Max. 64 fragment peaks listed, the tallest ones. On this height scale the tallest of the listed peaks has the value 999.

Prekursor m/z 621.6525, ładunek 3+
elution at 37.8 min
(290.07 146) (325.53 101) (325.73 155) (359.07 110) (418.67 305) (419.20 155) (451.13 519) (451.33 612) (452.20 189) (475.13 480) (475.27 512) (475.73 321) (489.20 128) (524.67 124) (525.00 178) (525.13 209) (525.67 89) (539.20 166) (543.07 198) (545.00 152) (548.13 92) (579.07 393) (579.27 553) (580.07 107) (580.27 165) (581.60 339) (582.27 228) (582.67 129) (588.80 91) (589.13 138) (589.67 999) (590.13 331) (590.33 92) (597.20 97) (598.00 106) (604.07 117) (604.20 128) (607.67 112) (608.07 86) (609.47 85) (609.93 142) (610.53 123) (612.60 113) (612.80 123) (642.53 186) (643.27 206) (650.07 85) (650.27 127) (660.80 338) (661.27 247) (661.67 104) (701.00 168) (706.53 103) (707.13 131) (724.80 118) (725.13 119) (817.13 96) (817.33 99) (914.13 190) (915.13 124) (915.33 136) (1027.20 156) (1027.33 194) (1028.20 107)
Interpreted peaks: 451.33 [y1 +K(tmtpro)], 579.27 [y2 +Q], 650.27 [y3 +A], 325.73 [y3++], 418.67 [y5++ +GE], 475.27 [y6++ +L], 524.67 [y7++ +V], 581.60 [y8++ +N], 660.80 [y10++ +SA], 725.13 [y11++ +Q], 817.13 [y13++ +PS], 543.07 [b5], 701.00 [b7 +SA], 914.13 [b9 +NV], 1027.33 [b10 +L], 452.20 [y1 13C], 915.13 [b9 13C], 1028.20 [b10 13C]
Sequence: DDPSQSANVLGEAQK(tmtpro) - secure, 99%
Modifications: a TMTpro tag on K15
Bond coverage: 10 of 14
From protein: Immunoglobulin G-binding protein A (spa, P38507)
Position in protein: 70-84
Observed mass: 1861.936 Da

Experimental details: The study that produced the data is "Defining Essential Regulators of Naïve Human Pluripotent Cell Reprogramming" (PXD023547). The sample was prepared from Homo sapiens. The sample: material: pluripotent stem cell chromatin; extract: anti-PCGF3+5 chromatin immunoprecipitation (RIME). Proteolysis was carried out with trypsin. The mass spectrometer used was Orbitrap Fusion Lumos, with CID as the fragmentation method. MS2 resolution: low (0.5 m/z tolerance).